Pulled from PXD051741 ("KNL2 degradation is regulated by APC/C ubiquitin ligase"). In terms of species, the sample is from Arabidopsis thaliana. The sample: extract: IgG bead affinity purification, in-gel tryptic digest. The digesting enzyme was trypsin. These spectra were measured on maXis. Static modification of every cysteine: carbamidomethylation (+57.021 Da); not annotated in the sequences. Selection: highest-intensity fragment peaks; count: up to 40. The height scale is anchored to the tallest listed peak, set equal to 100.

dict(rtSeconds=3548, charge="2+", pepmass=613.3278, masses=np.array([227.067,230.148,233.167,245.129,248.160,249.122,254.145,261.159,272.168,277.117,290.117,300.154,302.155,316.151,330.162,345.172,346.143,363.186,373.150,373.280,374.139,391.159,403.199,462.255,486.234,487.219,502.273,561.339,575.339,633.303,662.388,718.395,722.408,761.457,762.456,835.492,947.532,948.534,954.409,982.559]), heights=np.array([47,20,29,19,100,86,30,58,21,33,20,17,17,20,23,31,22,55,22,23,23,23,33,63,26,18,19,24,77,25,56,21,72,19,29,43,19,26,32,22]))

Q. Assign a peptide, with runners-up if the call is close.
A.
1. QDFLFIVDTK 99%

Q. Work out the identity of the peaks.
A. 227.067: b2-NH3, 230.148: y2-H2O, 233.167: internal FL-CO, 248.160: y2, 261.159: internal FL, 316.151: internal VDT, 345.172: y3-H2O, 363.186: y3, 373.150: b3-H2O, 391.159: b3, 462.255: y4, 486.234: b4-H2O, 487.219: b4-NH3, 575.339: y5, 633.303: b5-H2O, 722.408: y6, 835.492: y7, 982.559: y8

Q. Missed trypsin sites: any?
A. No, none.